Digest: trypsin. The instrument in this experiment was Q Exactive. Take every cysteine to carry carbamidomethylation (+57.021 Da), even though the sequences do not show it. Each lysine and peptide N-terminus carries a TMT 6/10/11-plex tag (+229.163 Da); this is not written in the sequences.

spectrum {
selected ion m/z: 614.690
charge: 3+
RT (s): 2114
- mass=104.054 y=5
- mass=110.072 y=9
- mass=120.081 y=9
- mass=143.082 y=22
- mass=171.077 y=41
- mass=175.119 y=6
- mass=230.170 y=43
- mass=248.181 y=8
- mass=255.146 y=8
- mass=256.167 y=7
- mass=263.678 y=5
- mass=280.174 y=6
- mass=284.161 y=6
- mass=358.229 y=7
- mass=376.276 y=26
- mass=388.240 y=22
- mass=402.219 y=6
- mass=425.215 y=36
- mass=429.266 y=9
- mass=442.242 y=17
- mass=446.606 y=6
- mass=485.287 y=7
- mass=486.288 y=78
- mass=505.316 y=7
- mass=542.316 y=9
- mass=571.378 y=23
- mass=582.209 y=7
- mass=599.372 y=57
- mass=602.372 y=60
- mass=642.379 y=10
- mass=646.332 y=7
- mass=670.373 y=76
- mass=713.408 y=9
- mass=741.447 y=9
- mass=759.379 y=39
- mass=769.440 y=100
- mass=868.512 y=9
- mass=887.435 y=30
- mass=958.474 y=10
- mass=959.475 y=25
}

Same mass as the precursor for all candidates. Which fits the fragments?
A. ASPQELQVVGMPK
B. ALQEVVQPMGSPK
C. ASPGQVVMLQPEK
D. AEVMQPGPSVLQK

Option C. b and y ions with a match: 3 for A, 1 for B, 9 for C and 1 for D.

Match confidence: 99%
Peak labels: 376.276 y1; 505.316 y2; 602.372 y3; 388.240 b2; 485.287 b3; 542.316 b4; 670.373 b5; 769.440 b6; 868.512 b7; 713.408 y4-NH3; 642.379 a5; 741.447 a6; 104.054 imm(M); 230.170 intact tag